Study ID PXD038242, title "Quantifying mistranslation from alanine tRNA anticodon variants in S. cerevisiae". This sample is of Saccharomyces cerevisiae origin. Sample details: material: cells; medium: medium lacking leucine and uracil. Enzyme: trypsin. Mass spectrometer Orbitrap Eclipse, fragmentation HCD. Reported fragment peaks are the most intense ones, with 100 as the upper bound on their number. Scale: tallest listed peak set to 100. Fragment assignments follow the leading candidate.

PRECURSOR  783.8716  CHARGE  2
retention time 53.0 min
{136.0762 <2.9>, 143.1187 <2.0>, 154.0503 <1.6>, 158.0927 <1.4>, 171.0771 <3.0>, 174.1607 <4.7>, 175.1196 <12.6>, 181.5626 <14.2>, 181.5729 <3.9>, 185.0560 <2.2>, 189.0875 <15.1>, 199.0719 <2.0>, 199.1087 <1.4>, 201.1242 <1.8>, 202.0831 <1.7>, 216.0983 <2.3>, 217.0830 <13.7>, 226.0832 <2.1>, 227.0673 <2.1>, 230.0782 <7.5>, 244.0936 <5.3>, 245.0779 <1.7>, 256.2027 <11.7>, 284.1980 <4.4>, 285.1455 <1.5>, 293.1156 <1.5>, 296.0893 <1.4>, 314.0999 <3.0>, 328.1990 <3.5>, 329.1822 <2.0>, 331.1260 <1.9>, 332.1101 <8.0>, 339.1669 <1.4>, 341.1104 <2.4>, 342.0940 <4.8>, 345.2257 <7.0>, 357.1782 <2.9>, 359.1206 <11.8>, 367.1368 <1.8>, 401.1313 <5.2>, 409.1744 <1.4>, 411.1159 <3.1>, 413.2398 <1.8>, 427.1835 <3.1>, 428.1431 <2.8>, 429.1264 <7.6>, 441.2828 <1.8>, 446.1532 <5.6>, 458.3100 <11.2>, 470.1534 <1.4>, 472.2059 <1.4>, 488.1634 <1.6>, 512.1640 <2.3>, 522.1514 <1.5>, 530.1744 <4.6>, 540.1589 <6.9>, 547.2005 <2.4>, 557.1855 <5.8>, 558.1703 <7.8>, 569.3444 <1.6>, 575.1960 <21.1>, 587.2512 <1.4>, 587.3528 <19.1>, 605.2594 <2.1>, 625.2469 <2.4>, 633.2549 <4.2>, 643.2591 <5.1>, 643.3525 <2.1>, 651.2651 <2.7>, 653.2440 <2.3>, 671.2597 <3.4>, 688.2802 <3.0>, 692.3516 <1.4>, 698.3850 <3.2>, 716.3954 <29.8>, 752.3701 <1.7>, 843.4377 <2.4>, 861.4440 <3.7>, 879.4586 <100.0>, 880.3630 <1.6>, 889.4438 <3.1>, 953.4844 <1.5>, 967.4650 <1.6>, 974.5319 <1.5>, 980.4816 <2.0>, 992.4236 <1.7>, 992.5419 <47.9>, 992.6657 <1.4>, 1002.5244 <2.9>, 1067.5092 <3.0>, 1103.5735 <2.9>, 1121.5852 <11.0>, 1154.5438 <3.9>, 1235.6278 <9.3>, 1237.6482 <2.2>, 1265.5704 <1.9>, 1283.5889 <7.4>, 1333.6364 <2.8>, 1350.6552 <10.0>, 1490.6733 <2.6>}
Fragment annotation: 175.1196 y1; 345.2257 y2; 458.3100 y3; 587.3528 y4; 716.3954 y5; 879.4586 y6; 992.5419 y7; 1121.5852 y8; 1235.6278 y9; 1350.6552 y10; 217.0830 b2; 332.1101 b3; 446.1532 b4; 575.1960 b5; 688.2802 b6; 158.0927 y1-NH3; 328.1990 y2-NH3; 441.2828 y3-NH3; 569.3444 y4-H2O; 698.3850 y5-H2O; 861.4440 y6-H2O; 974.5319 y7-H2O; 1103.5735 y8-H2O; 1333.6364 y10-NH3; 199.0719 b2-H2O; 314.0999 b3-H2O; 428.1431 b4-H2O; 429.1264 b4-NH3; 557.1855 b5-H2O; 558.1703 b5-NH3; 671.2597 b6-NH3; 189.0875 a2; 547.2005 a5; 202.0831 int DN-CO; 216.0983 int NE-CO; 226.0832 int NE-H2O; 227.0673 int ED-H2O; 230.0782 int DN; 244.0936 int NE; 245.0779 int ED; 256.2027 int LK[Acetyl]-CO; 284.1980 int LK[Acetyl]; 293.1156 int YE; 339.1669 int NEI-H2O; 341.1104 int EDN-H2O; 357.1782 int NEI; 359.1206 int EDN; 413.2398 int ELK[Acetyl]; 472.2059 int DNEI; 488.1634 int EDNE; 136.0762 imm Y; 143.1187 imm K(ac)
Peptide: SEDNEIYEELK[Acetyl]R
Assignment confidence: 99%
Modified residues: acetylation on K11 | Chemical formula: C66H103N17O27 | Explained intensity: 76% | Species: Saccharomyces cerevisiae | Measured neutral mass: 1565.729 Da